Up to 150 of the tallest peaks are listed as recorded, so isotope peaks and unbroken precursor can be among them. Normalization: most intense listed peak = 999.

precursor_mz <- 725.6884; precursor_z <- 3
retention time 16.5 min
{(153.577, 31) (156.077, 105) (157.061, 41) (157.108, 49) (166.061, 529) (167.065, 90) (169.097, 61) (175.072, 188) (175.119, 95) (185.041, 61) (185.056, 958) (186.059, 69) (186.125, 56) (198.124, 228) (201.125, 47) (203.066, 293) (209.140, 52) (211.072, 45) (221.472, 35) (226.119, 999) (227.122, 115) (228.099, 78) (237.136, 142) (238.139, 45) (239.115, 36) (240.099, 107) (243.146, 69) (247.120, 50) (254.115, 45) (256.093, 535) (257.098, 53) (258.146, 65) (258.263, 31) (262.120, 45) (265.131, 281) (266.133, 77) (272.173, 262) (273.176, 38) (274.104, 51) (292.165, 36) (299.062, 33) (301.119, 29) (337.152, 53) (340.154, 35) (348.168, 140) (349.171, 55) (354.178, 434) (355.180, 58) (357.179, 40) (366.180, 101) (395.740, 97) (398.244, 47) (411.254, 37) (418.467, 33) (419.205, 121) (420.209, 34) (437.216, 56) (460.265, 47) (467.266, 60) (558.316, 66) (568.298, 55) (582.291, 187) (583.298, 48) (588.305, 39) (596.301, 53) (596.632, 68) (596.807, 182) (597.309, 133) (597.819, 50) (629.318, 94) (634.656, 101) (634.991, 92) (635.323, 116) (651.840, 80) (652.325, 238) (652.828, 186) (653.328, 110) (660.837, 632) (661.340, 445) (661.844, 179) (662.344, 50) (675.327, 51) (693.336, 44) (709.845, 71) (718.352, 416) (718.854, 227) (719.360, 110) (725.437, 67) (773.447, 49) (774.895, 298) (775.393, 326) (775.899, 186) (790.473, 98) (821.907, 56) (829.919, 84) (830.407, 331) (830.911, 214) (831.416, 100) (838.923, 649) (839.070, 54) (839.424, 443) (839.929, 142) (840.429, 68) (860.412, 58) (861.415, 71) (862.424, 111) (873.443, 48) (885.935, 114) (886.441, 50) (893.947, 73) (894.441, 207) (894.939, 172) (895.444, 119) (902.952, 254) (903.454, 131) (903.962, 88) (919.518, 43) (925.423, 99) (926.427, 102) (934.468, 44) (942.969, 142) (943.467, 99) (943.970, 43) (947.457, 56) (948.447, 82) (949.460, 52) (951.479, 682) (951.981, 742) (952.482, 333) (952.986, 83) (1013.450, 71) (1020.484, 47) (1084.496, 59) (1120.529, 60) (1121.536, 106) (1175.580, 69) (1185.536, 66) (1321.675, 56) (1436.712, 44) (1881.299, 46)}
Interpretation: DSAPQQLDQGSEESKFRPR, 0.99
PTMs: none; Elemental formula: C90H143N29O34; Precursor error: +3.7 ppm; Share of listed intensity explained: 75%; Bond coverage: 13 of 18; From protein: Large ribosomal subunit protein uL5 (rplE, A0A0K2G9J7); Location: 21-39; Protein's organism: Nitrospira moscoviensis; Measured neutral mass: 2174.043 Da
Peaks accounted for:
* 157.108 = y1-H2O+
* 169.097 = int. AP
* 175.072 = a2+
* 175.119 = y1+
* 185.056 = b2-H2O+
* 186.059 = b2-H2O+ isotope
* 198.124 = int. PQ-CO
* 203.066 = b2+
* 226.119 = int. PQ
* 227.122 = int. PQ isotope
* 256.093 = b3-H2O+
* 257.098 = b3-H2O+ isotope
* 272.173 = y2+
* 273.176 = y2+ isotope
* 274.104 = b3+
* 354.178 = int. PQQ
* 355.180 = int. PQQ isotope
* 357.179 = int. QLD
* 395.740 = y6++
* 460.265 = y7++
* 467.266 = int. PQQL
* 558.316 = y4-NH3+
* 568.298 = y9++
* 582.291 = int. PQQLD
* 583.298 = int. PQQLD isotope
* 596.807 = y10++
* 597.309 = y10++ isotope
* 634.656 = y16+++
* 634.991 = y16+++ isotope
* 635.323 = y16+++ 2nd isotope
* 651.840 = y11-H2O++
* 652.325 = y11-NH3++
* 652.828 = y11-NH3++ isotope
* 653.328 = y11-NH3++ 2nd isotope
* 660.837 = y11++
* 661.340 = y11++ isotope
* 661.844 = y11++ 2nd isotope
* 662.344 = y11++ 3rd isotope
* 709.845 = y12-NH3++
* 718.352 = y12++
* 718.854 = y12++ isotope
* 719.360 = y12++ 2nd isotope
* 773.447 = y6-NH3+
* 774.895 = y13++
* 775.393 = y13++ isotope
* 775.899 = y13++ 2nd isotope
* 790.473 = y6+
* 829.919 = y14-H2O++
* 830.407 = y14-NH3++
* 830.911 = y14-NH3++ isotope
* 831.416 = y14-NH3++ 2nd isotope
* 838.923 = y14++
* 839.424 = y14++ isotope
* 839.929 = y14++ 2nd isotope
* 840.429 = y14++ 3rd isotope
* 893.947 = y15-H2O++
* 894.441 = y15-NH3++
* 894.939 = y15-NH3++ isotope
* 895.444 = y15-NH3++ 2nd isotope
* 902.952 = y15++
* 903.454 = y15++ isotope
* 903.962 = y15++ 2nd isotope
* 919.518 = y7+
* 942.969 = y16-NH3++
* 943.467 = y16-NH3++ isotope
* 943.970 = y16-NH3++ 2nd isotope
* 951.479 = y16++
* 951.981 = y16++ isotope
* 952.482 = y16++ 2nd isotope
* 952.986 = y16++ 3rd isotope
* 1175.580 = y10-NH3+

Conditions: Biological source: Nitrospira moscoviensis. Recorded for this sample: strain: M-1; genome: NZ_CP011801.1; material: cells; medium: NOB mineral salts medium with nitrite; setting: membrane bioreactor, steady state; extract: membrane protein fraction (DDM solubilised). Proteolysis: trypsin. Data acquired on Q Exactive.